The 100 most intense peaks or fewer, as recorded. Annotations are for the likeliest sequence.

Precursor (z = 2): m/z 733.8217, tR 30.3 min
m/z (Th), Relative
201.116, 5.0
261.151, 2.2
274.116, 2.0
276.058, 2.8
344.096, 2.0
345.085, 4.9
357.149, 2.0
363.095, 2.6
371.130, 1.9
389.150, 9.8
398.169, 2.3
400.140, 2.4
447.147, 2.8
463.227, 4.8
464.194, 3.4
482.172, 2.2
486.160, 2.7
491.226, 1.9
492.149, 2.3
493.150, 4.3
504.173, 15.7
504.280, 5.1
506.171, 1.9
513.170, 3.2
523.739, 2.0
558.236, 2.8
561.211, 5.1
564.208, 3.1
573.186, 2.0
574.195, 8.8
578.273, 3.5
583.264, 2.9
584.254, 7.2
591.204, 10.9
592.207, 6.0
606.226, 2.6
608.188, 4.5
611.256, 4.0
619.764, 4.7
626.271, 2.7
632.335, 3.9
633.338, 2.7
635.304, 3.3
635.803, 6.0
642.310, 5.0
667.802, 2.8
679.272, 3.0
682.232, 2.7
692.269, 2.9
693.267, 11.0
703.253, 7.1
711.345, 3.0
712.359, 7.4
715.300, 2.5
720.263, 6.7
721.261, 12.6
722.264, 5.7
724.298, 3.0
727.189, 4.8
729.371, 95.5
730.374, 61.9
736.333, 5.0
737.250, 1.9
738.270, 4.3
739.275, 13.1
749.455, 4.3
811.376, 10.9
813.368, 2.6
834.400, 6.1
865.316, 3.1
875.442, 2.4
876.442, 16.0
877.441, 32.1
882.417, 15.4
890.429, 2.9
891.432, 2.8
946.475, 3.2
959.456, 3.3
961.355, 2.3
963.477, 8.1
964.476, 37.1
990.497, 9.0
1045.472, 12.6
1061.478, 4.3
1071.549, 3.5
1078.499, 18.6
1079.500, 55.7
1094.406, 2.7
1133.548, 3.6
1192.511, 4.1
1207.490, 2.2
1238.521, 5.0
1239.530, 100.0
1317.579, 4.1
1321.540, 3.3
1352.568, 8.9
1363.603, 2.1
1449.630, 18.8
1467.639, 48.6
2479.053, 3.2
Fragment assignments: y2 (261.15) | C[Carbamidomethyl]DS-H2O internal (345.09) | C[Carbamidomethyl]DS internal (363.10) | b3-H2O (371.13) | b3 (389.15) | b4-H2O (486.16) | b4 (504.17) | b5-H2O (573.19) | b5 (591.20) | b5 13C (592.21) | y10-NH3++ (611.26) | y10++ (619.76) | y5 (632.34) | y5 13C (633.34) | y11-NH3++ (667.80) | y6-NH3 (712.36) | b6-H2O (720.26) | y6 (729.37) | y6 13C (730.37) | b6 (738.27) | y7 (876.44) | y8 (963.48) | y9-NH3 (1061.48) | y9 (1078.50) | y10 (1238.52)
Proposed peptide: DLC[Carbamidomethyl]DSFPEELNK
How sure: high
Formula: C62H95N15O24S
Monoisotopic mass: 1465.6395 Da
Error: -7.3 ppm
Share of listed intensity explained: 34%
Cleavages seen: 7 of 11
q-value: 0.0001
Organism: Periconia digitata

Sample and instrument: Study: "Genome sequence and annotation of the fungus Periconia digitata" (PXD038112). The sample was taken from Periconia digitata. Conditions of this sample: strain: Y3 (CNCM I-4278); material: mycelium. The proteins had been digested by trypsin. Tandem mass spectra were obtained on timsTOF Pro.